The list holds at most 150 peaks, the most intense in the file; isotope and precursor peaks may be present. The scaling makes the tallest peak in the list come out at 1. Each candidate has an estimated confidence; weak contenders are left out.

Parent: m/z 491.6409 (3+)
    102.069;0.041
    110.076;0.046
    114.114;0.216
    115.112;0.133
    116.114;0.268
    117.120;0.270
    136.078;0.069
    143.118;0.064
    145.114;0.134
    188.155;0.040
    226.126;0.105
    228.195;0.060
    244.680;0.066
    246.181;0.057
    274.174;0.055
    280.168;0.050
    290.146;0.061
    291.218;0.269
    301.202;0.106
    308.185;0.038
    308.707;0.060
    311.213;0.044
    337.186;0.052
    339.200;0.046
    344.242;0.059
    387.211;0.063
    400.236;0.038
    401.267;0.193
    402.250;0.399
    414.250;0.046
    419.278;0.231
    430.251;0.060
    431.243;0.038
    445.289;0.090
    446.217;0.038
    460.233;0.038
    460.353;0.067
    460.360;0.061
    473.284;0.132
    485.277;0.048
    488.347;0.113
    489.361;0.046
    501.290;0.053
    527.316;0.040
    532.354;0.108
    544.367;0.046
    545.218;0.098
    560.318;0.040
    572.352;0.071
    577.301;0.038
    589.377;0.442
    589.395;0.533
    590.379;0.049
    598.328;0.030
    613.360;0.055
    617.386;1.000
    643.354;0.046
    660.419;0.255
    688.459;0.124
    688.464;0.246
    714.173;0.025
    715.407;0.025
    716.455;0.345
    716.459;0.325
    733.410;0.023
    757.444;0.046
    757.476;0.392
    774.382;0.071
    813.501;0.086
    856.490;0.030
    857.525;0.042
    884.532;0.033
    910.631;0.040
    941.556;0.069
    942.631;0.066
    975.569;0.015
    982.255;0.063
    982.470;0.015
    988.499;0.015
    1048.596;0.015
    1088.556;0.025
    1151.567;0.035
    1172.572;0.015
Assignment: [+144.1021]-AK[+144.1021]EVPAGIQK[+144.1021] (0.99)
Chemical formula: C58[13C]9H117N16[15N]3O17
Bonds covered: 8 of 9
Protein match: Small ribosomal subunit protein uS5 (rpsE, B5ELZ6)
Position in protein: 56-65
Fragment matches: y1+ (291.218); y2+ (419.278); y3+ (532.354); y4+ (589.377); y5+ (660.419); y6+ (757.476); b2+ (488.347); b2++ (244.680); b3+ (617.386); b4+ (716.455); b5+ (813.501); b6+ (884.532); b7+ (941.556); y2-NH3+ (402.250); y4-NH3+ (572.352); a1+ (188.155); a2+ (460.353); a3+ (589.395); a4+ (688.459); reporter ion (114.114); reporter ion (115.112); reporter ion (116.114); reporter ion (117.120); y4+ isotope (590.379)

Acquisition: This sample is of Acidithiobacillus ferrooxidans ATCC 53993 origin. Proteolytic enzyme: trypsin. Spectra from TripleTOF 5600.